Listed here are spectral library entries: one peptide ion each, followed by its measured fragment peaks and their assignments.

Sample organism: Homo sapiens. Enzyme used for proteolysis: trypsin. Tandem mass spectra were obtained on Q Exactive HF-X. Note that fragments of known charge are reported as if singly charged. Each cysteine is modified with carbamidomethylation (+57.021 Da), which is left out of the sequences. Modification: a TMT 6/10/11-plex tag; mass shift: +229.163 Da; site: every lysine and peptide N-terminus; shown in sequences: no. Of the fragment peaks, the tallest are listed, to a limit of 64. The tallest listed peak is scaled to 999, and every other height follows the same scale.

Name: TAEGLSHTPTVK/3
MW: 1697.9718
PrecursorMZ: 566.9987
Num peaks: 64
104.05 22
110.07 218 imm H
112.09 22
115.09 26
140.08 22
155.08 18
158.09 41
173.15 30
175.12 68
176.16 21
186.15 30
188.16 28
212.14 29
214.32 32
214.33 44
215.11 28
230.17 379 cleaved tag
255.15 138
287.19 56
312.17 68
331.22 26 b(1)
369.19 63
372.28 45
376.28 115 y(1)
400.28 42
402.26 31 b(2)
449.25 16
462.97 17
472.30 29
475.35 30 y(2)
490.32 17
531.30 46 b(3)
546.28 30
560.31 44
574.28 34
576.39 37 y(3)
588.32 58 b(4)
617.33 118
618.38 18
673.41 17 a(5)
673.45 103 y(4)
701.41 61 b(5)
705.41 24
720.38 55
734.31 42
748.37 54
770.43 50 b(6)-H2O
788.44 92 b(6)
805.39 74
834.42 27
847.39 21
862.41 102
904.41 57
959.43 22
961.44 35
975.45 38
976.45 273
978.46 314
1103.67 17
1132.58 999
1477.87 48
1533.98 20
1560.98 18
1635.00 51
Probability: 0.99

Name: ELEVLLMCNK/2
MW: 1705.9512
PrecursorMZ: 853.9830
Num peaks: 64
101.07 40
102.06 68 imm E
110.07 58
120.08 41
136.08 51
173.15 60
176.16 42
181.06 40
186.15 40
188.16 63
199.07 40
201.12 60
213.09 48
230.17 999 cleaved tag
241.08 30
243.11 42
243.13 32
248.18 39
300.12 84
313.24 41
330.27 34
331.22 113 a(1)
359.21 257 b(1)
376.28 147 y(1)
377.24 64
444.30 39 a(2)
472.30 116 b(2)
490.32 106 y(2)
573.35 56 a(3)
584.44 31
591.28 83
601.34 351 b(3)
608.30 54
619.37 66
650.35 114 y(3)
660.30 106
672.42 41 a(4)
700.41 227 b(4)
723.31 37
751.31 153
781.39 120 y(4)
813.49 206 b(5)
864.39 36
865.39 57
894.48 75 y(5)
926.58 124 b(6)
977.48 81
1057.62 32 b(7)
1091.56 44
1106.63 44 y(7)
1420.83 56
1448.82 256
1519.90 36
1547.89 72
1549.84 84
1552.84 35
1661.93 134
1678.96 66
1706.96 225 parent
1762.00 71
1789.99 148
1960.10 37
2013.11 72
2029.12 35
Probability: 0.99

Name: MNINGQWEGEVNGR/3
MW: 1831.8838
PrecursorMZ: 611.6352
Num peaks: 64
101.07 129 imm Q
102.06 106 imm E
110.07 241
112.09 75 imm R-NH3
120.08 99
132.08 76
136.08 107
158.09 136 y(1)-NH3
159.09 691 imm W
170.06 96
172.07 86 internal NG
173.15 84
175.12 447 y(1)
176.16 51
183.11 55
186.15 55
187.07 54 internal EG
188.16 62
192.63 54
215.11 55 y(2)-NH3
230.17 999 cleaved tag
232.14 269 y(2)
248.15 105
248.18 80
269.13 73
280.22 63
294.22 66
312.13 66
329.16 96 y(3)-NH3
333.22 89 a(1)
346.18 86 y(3)
361.21 216 b(1)
367.23 137
376.28 187
445.25 156 y(4)
447.26 56 a(2)
473.33 146
475.25 485 b(2)
495.29 92
543.32 61
560.34 173 a(3)
566.36 71
588.34 157 b(3)
589.32 66
590.32 188
594.36 53
605.36 52
631.32 633 y(6)
658.50 90
686.50 66
702.38 114 b(4)
722.36 107
742.35 58 y(7)-H2O
759.40 147 b(5)
760.36 198 y(7)
776.43 59
859.47 58 a(6)
887.46 120 b(6)
946.44 129 y(8)
1064.51 83
1066.52 66
1221.64 300
1221.76 107
1231.73 55
Probability: 0.99